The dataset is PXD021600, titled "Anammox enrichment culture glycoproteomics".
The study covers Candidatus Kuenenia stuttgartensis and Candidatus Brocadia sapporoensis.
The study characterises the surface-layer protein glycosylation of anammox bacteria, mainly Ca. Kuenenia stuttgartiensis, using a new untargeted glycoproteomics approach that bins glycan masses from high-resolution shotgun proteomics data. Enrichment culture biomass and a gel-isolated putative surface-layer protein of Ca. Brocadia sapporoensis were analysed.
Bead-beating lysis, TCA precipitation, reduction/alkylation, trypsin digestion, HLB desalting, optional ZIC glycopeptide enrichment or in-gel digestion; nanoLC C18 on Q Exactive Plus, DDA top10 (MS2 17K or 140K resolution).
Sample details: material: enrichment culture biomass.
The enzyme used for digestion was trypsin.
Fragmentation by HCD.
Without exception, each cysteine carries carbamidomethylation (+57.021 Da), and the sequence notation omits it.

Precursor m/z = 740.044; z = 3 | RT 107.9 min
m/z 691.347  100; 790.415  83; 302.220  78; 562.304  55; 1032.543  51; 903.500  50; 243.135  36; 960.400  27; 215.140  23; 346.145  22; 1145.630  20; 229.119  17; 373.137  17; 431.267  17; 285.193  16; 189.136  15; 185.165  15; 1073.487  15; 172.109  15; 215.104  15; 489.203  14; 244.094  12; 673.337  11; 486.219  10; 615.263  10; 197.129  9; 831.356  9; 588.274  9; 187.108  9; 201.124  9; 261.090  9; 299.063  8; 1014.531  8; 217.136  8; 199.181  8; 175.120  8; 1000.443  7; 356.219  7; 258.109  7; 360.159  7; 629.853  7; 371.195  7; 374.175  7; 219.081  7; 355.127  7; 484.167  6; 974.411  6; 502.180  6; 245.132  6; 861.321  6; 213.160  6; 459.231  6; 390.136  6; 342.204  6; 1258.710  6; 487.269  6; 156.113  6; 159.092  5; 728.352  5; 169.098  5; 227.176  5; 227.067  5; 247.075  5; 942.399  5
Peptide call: VDMLEDQELLELVEMEIR(me) 90%
Chemical formula: C95H160N22O34S2
Calculated mass: 2217.0909 Da
Explained intensity: 90%
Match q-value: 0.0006
Precursor neutral mass: 2217.110 Da
Matched peaks: y5 = 691.347, y6 = 790.415, y2 = 302.220, y4 = 562.304, y8 = 1032.543, y7 = 903.500, internal-LE = 243.135, b8 = 960.400, internal-LE-28 = 215.140, b3 = 346.145, y9 = 1145.630, internal-VE = 229.119, internal-EDQ = 373.137, y3 = 431.267, y2-17 = 285.193, y1 = 189.136, internal-LV-28 = 185.165, b9 = 1073.487, y1-17 = 172.109, b2 = 215.104, internal-DMLE = 489.203, internal-DQ = 244.094, y5-18 = 673.337, internal-LEDQ = 486.219, b7 = 831.356, b5 = 588.274, a2 = 187.108, internal-VE-28 = 201.124, internal-EM = 261.090, y8-18 = 1014.531, internal-ML-28 = 217.136, internal-LL-28 = 199.181, internal-ELL = 356.219, internal-QE = 258.109, internal-DML = 360.159, internal-QEL = 371.195, internal-MLE = 374.175, internal-DM-28 = 219.081, internal-EDQ-18 = 355.127, internal-EDQE = 502.180, internal-ML = 245.132, internal-LV = 213.160, b4 = 459.231, internal-EME = 390.136, internal-ELV = 342.204, y10 = 1258.710, internal-LL = 227.176, internal-DM = 247.075, b8-18 = 942.399